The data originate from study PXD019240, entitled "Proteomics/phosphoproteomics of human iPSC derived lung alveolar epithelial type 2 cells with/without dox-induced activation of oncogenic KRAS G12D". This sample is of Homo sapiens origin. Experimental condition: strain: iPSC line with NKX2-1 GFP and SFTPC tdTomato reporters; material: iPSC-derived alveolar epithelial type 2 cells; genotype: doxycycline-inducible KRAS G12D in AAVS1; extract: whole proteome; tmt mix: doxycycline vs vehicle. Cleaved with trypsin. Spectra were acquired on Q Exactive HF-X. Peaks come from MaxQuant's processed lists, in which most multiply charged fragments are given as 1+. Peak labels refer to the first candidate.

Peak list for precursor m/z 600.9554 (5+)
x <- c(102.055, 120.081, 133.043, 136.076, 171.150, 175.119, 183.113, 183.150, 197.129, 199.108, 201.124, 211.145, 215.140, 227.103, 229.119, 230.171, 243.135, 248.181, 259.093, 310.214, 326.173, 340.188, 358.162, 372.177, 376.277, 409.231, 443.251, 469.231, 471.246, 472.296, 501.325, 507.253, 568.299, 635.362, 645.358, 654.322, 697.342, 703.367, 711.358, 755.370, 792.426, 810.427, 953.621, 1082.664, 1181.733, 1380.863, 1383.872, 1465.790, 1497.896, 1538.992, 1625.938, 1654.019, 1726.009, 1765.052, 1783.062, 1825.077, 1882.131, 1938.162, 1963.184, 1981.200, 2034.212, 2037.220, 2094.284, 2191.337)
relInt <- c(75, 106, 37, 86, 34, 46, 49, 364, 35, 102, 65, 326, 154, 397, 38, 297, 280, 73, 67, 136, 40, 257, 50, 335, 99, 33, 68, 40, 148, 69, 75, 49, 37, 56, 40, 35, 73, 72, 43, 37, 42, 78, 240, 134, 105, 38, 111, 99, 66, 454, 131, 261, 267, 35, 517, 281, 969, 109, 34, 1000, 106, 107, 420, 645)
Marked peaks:
376.277: y1
953.621: y4
1082.664: y5
1181.733: y6
1538.992: y7
1654.019: y8
1783.062: y9
1882.131: y10
1981.200: y11
2094.284: y12
2191.337: y13
243.135: b2
372.177: b3
471.246: b4
568.299: b5
697.342: b6
810.427: b7
1765.052: y9-H2O
1963.184: y11-H2O
215.140: a2
443.251: a4
183.150: internal-LP-CO
197.129: internal-VP
199.108: internal-PE-CO
201.124: internal-EV-CO
211.145: internal-LP
227.103: internal-PE
229.119: internal-EV
259.093: internal-EE
310.214: internal-PLV
326.173: internal-EVP
340.188: internal-PEL
358.162: internal-EEV
102.055: E immonium
136.076: Y immonium
230.171: cleaved tag
Peptide: IEEVPELPLVVEDK(+229.16)VEGYK(+229.16)K(+229.16) 0.99
Elemental formula: C130[13C]12H233N26[15N]3O40
Error: +0.1 ppm
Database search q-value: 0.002
From protein: Large ribosomal subunit protein uL4 (RPL4, P36578)
Protein positions: 144-163
Measured neutral mass: 2999.741 Da
Residues the ladder does not order: I1-E2, G17-K19